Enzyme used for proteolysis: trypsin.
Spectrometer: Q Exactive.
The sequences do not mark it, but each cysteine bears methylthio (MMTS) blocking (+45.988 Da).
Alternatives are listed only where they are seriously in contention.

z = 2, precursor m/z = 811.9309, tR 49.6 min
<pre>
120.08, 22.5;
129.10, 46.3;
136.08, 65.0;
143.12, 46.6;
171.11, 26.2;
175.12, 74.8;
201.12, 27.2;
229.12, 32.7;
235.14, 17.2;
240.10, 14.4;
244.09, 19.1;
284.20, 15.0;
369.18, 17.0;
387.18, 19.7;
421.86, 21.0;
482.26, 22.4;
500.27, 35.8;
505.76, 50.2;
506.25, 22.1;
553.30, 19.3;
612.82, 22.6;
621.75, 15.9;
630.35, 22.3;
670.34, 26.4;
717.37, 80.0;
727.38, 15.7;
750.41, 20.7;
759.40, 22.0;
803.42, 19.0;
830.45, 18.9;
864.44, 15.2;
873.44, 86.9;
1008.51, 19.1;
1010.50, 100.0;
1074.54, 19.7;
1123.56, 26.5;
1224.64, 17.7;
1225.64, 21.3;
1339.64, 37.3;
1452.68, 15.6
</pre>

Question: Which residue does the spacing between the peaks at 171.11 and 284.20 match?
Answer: The step is 113.09; leucine or isoleucine (L/I) has residue mass 113.08 and matches it.

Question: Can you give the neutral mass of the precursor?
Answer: By the relation M = (m/z − 1.00728) × 2, M is 1621.847 Da.

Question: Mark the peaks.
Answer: 175.12 -> y(1) +R, 630.35 -> y(5), 759.40 -> y(6) +E, 873.44 -> y(7) +N, 1010.50 -> y(8) +H, 505.76 -> y(8)^2, 1224.64 -> y(10) +TI, 612.82 -> y(10)^2, 1339.64 -> y(11) +D, 670.34 -> y(11)^2, 171.11 -> b(2) +GI, 284.20 -> b(3) +I, 500.27 -> b(5) +DT, 750.41 -> b(7) +IH, 553.30 -> y(9)-H2O^2, 482.26 -> b(5)-H2O, 143.12 -> a(2), 803.42 -> prec-NH3^2, 201.12 -> internal ID-CO, 229.12 -> internal ID, 244.09 -> internal NE, 1225.64 -> y(10) 13C

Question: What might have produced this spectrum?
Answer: GIIDTIHNENLLDR 0.99